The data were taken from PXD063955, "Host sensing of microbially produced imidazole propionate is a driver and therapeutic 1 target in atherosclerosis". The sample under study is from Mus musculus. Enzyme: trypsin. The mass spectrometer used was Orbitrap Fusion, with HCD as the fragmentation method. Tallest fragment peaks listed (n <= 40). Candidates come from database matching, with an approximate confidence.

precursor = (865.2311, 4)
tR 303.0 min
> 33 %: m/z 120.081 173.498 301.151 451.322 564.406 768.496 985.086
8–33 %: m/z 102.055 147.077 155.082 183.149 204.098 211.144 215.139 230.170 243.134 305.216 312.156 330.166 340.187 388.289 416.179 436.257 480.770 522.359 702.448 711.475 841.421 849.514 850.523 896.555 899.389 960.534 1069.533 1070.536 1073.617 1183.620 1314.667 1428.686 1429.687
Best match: LESLSAATTFEPLEPVK[TMTpro]DTDIQGFLK[TMTpro]
Confidence: 90%
Error: +1.8 ppm
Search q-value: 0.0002
Measured neutral mass: 3456.895 Da
Residues whose order the peaks leave open: L1-E2, L4-E14, P15-I21
Matched peaks: 451.322 (y1); 564.406 (y2); 711.475 (y3); 768.496 (y4); 896.555 (y5); 985.086 (y12^2); 243.134 (b2); 330.166 (b3); 312.156 (b3-18); 215.139 (a2); 340.187 (int EPL); 960.534 (int PVK[TMTpro]DTD); 102.055 (imm E); 120.081 (imm F); 305.216 (cleaved tag)